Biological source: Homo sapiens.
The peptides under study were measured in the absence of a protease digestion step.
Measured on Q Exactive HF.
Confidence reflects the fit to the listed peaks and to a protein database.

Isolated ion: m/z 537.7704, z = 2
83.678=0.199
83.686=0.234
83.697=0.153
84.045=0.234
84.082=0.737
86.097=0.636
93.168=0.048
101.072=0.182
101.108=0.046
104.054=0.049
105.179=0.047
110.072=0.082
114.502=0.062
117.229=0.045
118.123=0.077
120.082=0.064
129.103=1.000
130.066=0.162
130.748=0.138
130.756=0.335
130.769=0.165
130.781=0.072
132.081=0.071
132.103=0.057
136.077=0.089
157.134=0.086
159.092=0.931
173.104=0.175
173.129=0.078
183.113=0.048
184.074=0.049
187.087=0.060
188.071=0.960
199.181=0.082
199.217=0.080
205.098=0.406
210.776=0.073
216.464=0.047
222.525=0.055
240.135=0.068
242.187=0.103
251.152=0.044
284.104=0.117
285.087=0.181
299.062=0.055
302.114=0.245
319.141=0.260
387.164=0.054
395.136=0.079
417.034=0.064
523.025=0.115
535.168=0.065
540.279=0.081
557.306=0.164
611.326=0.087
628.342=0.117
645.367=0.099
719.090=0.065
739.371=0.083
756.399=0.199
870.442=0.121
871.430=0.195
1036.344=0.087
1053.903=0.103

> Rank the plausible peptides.
KLSNNAQNW
Confidence in the match: 99%
Other possibilities: none in contention

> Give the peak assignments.
mz,ion
84.045,imm(Q-17)
84.082,imm(K-17)
86.097,imm(L/I)
101.072,imm(Q)
101.108,a1
159.092,imm(W)
187.087,y1-18
205.098,y1
242.187,b2
302.114,y2-17
319.141,y2
387.164,SNNA internal
540.279,b5-17
557.306,b5
628.342,b6
739.371,b7-17
756.399,b7
870.442,b8

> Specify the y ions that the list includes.
y1 and y2.

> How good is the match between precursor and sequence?
A theoretical m/z of 537.7700 puts the error at +0.8 ppm.

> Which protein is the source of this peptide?
Bifunctional 3'-phosphoadenosine 5'-phosphosulfate synthase 1 (PAPSS1, O43252), residues 12 to 20.